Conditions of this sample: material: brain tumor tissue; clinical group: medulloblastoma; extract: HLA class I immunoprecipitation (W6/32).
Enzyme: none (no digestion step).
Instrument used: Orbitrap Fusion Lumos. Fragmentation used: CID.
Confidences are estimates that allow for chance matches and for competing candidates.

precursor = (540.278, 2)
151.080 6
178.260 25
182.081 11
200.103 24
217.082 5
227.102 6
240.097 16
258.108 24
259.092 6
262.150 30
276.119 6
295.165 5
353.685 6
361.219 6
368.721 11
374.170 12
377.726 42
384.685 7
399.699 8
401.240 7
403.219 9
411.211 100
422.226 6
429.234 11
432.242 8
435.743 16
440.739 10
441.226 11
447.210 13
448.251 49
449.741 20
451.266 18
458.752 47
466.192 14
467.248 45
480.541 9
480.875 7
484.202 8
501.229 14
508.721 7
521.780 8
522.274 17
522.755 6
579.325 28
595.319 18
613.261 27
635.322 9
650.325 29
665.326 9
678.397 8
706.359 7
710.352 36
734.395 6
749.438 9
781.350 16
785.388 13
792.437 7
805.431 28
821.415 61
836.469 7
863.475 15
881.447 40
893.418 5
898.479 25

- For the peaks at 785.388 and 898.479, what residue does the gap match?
  The gap equals 113.091 and corresponds to leucine or isoleucine (L/I), which has a residue mass of 113.084.

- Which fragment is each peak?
  y1 at 182.081, y2 at 295.165, y3 at 451.266, y4 at 579.325, y5 at 678.397, y6 at 792.437, y7 at 863.475, y7^2 at 432.242, b2 at 217.082, b5 at 501.229, b7 at 785.388, b8 at 898.479, b8^2 at 449.741, b5-17 at 484.202, b7-17^2 at 384.685, b8-17 at 881.447, b8-18^2 at 440.739, b8-17^2 at 441.226

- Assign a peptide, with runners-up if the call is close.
  1. SEANVQRLY (confidence 99%)
Looks chimeric with: EQPEFSVSR/2 at m/z 539.76, with b2 at 258.108, y2 at 262.150, y3 at 361.219, y4 at 448.251, y5 at 595.319, y7 at 821.415